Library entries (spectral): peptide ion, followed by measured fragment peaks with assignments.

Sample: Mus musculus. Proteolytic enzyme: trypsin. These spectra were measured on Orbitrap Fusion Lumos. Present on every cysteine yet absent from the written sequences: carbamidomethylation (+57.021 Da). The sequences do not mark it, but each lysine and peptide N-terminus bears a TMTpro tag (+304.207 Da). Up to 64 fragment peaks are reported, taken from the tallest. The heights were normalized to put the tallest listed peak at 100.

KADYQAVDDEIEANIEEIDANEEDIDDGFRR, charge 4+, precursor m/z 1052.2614
[136.08, 5] [Y immonium] [175.12, 40] [y1] [177.10, 5] [186.09, 9] [int. AN] [230.17, 20]
[243.13, 6] [int. EI] [259.09, 5] [int. EE] [288.20, 18] [305.21, 15] [cleaved tag] [315.13, 5] [int. EAN]
[360.10, 7] [int. DDE] [376.25, 10] [379.21, 19] [388.29, 5] [451.32, 13]
[494.23, 7] [517.30, 5] [y4-H2O] [518.28, 22] [y4-NH3] [535.31, 100] [y4] [539.31, 9]
[552.34, 6] [557.25, 6] [632.33, 8] [y5-H2O] [633.31, 6] [y5-NH3] [634.31, 6]
[650.34, 43] [y5] [652.40, 7] [705.37, 5] [748.34, 6] [y6-NH3] [767.46, 5]
[768.46, 11] [776.41, 12] [878.45, 36] [y7] [889.49, 5] [923.58, 59] [b3]
[1059.58, 10] [1086.64, 20] [b4] [1111.50, 6] [1122.51, 7] [y9] [1129.62, 5]
[1214.70, 52] [b5] [1257.74, 5] [a6] [1262.52, 8] [1285.74, 41] [b6] [1384.80, 21] [b7]
[1419.61, 9] [y12-NH3] [1436.64, 58] [y12] [1452.71, 10] [1499.83, 16] [b8] [1614.86, 36] [b9]
[1715.91, 10] [a10] [1743.90, 65] [b10] [1794.79, 6] [1856.99, 13] [b11] [1948.98, 13]
[1986.02, 19] [b12] [2104.14, 16] [2707.19, 14] [y23] [2822.21, 9] [y24] [3283.43, 9] [y28]
[4046.88, 20] [4050.90, 19] [4186.99, 6] [4205.01, 19]
Est. probability: 98%

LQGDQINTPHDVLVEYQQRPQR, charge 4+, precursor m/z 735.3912
[110.07, 26] [H immonium] [136.08, 10] [Y immonium] [158.09, 7] [y1-NH3] [166.06, 6] [175.12, 34] [y1]
[181.59, 6] [197.13, 6] [207.12, 7] [int. PH-CO] [213.09, 6] [229.12, 6] [int. VE]
[230.17, 29] [235.12, 30] [int. PH] [253.09, 14] [int. HD] [284.09, 6] [301.11, 8] [int. QGD]
[305.21, 34] [cleaved tag] [323.22, 11] [350.14, 17] [int. PHD] [352.16, 8] [int. HDV] [383.20, 7] [y3-NH3]
[386.21, 42] [388.29, 13] [390.30, 15] [a1] [400.23, 26] [y3] [418.30, 86] [b1]
[434.26, 6] [449.21, 9] [int. PHDV] [451.32, 26] [505.24, 8] [522.27, 14]
[546.36, 75] [b2] [603.38, 13] [b3] [667.36, 6] [y5-NH3] [675.40, 23] [718.40, 59] [b4]
[723.34, 32] [795.42, 7] [y6-NH3] [818.47, 9] [a5] [838.37, 24] [846.46, 62] [b5]
[951.45, 34] [958.48, 11] [y7-NH3] [959.55, 8] [b6] [975.51, 25] [y7] [982.49, 6]
[1050.52, 12] [1087.53, 13] [y8-NH3] [1153.53, 11] [1186.59, 21] [y9-NH3] [1299.68, 15] [y10-NH3]
[1314.59, 27] [1316.70, 16] [y10] [1398.75, 6] [y11-NH3] [1415.77, 65] [y11] [1470.72, 11]
[1530.80, 64] [y12] [1667.86, 38] [y13] [1747.89, 13] [y14-NH3] [1764.91, 100] [y14] [1821.93, 11]
[1865.96, 17] [y15] [1980.00, 20] [y16] [2093.08, 13] [y17] [2204.12, 7] [y18-NH3]
Est. probability: 99%

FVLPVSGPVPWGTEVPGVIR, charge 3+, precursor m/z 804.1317
[110.07, 6] [120.08, 21] [F immonium] [125.07, 7] [136.08, 15] [155.08, 8] [int. GP]
[159.09, 8] [W immonium] [169.13, 21] [int. PV-CO] [175.12, 13] [y1] [181.59, 3] [197.13, 7] [int. PV]
[212.10, 5] [226.15, 3] [227.10, 4] [230.17, 12] [232.18, 4]
[242.11, 5] [int. SGP] [254.15, 4] [int. GPV] [256.14, 14] [int. PW-CO] [266.15, 3] [int. PVS-H2O] [270.11, 4]
[284.14, 13] [int. PW] [284.16, 4] [int. PVS] [305.21, 16] [cleaved tag] [323.17, 4] [323.22, 8]
[376.25, 4] [381.25, 4] [388.29, 7] [404.28, 7] [418.30, 7]
[424.29, 5] [a1] [433.27, 6] [451.32, 43] [452.28, 26] [b1] [519.31, 4]
[524.32, 8] [y5-NH3] [532.34, 13] [541.34, 29] [y5] [548.37, 4] [551.35, 43] [b2]
[564.40, 14] [565.36, 4] [571.25, 3] [int. PWGTE] [636.44, 5] [a3] [640.41, 14] [y6]
[642.32, 5] [661.46, 8] [664.43, 100] [b3] [694.41, 4] [732.46, 4]
[733.49, 4] [748.49, 4] [769.45, 7] [y7] [856.40, 6] [860.55, 13] [b5]
[870.50, 8] [y8] [927.52, 47] [y9] [947.59, 9] [b6] [986.60, 7] [b7-H2O] [1004.61, 15] [b7]
[1087.58, 4] [1113.60, 17] [y10] [1200.73, 5] [b9] [1210.65, 79] [y11]
Est. probability: 99%